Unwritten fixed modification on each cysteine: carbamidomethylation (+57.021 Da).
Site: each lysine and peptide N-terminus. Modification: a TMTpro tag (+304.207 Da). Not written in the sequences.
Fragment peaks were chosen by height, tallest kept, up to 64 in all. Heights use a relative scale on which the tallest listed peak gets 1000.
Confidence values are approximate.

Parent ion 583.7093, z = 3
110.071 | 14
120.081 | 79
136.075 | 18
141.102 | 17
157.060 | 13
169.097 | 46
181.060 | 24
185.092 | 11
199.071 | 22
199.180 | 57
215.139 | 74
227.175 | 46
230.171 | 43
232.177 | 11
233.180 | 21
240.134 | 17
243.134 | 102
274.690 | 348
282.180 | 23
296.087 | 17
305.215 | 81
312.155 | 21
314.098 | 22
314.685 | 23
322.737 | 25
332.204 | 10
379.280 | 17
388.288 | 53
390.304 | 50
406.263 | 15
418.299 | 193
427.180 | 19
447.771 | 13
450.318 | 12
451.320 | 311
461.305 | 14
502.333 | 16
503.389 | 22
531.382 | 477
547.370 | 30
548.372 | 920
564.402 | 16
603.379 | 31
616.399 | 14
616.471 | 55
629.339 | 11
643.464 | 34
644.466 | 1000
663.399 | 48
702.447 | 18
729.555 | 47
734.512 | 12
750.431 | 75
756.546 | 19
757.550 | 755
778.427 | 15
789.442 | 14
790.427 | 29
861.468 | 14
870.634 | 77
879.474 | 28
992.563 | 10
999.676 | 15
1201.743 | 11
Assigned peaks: 199.18 (int. LL-CO), 215.14 (int. LE-CO), 227.18 (int. LL), 243.13 (int. LE), 274.69 (y2++), 305.22 (intact tag), 332.20 (y3++), 390.30 (a1), 418.30 (b1), 451.32 (y1), 503.39 (a2), 531.38 (b2), 548.37 (y2), 616.47 (a3), 644.47 (b3), 663.40 (y3), 729.56 (a4), 750.43 (y4), 757.55 (b4), 861.47 (y5-H2O), 870.63 (b5), 879.47 (y5), 992.56 (y6), 999.68 (b6), 1201.74 (b8)
Best hit: LLLLLESDPK
Confidence: 90%
PTMs: only the fixed ones
Theoretical neutral mass: 1748.0945 Da
Precursor error: +6.6 ppm
Explained intensity: 85%
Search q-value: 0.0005
Organism: Homo sapiens
Precursor neutral mass: 1748.106 Da

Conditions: The sample comes from Homo sapiens. Conditions of this sample: material: cells. Digestion protease: trypsin. Method used for fragmentation: HCD.